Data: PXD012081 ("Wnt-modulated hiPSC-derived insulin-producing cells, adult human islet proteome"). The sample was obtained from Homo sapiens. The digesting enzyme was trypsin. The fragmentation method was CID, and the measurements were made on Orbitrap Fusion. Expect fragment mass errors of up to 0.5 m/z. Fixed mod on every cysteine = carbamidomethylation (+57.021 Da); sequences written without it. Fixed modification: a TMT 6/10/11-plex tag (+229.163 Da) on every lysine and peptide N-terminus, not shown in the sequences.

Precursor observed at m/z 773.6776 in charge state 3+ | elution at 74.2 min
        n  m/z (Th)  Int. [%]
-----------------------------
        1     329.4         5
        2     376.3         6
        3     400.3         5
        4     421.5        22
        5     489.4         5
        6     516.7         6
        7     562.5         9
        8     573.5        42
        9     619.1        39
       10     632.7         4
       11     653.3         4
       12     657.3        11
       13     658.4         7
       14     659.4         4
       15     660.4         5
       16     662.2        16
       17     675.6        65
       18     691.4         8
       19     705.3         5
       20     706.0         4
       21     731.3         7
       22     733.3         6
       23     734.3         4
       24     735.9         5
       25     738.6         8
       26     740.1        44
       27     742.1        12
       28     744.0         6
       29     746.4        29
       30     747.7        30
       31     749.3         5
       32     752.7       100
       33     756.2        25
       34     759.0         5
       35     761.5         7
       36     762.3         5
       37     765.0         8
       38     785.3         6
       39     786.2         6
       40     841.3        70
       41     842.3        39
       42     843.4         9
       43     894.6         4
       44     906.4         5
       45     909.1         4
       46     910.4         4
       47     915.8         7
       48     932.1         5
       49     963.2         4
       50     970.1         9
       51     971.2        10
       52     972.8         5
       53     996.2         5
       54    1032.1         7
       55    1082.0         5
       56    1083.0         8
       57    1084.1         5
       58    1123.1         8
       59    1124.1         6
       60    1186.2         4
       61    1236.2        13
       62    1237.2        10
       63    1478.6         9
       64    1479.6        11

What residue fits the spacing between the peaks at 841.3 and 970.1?
It works out to 128.8, which fits glutamate (E) (residue mass 129.0).

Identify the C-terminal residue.
Residue: arginine (R).

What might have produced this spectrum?
* CEDVDDCILEPSPCPQR, secure

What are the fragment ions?
400.3 -> y3, 657.3 -> y5, 841.3 -> y7, 421.5 -> y7(2+), 970.1 -> y8, 733.3 -> b4, 963.2 -> b6, 1123.1 -> b7, 1236.2 -> b8, 619.1 -> b8(2+), 675.6 -> b9(2+), 1478.6 -> b10, 740.1 -> b10(2+), 842.3 -> y7 M+1, 1124.1 -> b7 M+1, 1237.2 -> b8 M+1

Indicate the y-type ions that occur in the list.
y3, y5, y7 and y8.

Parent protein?
Thrombomodulin (THBD, P07204), residues 323 to 339.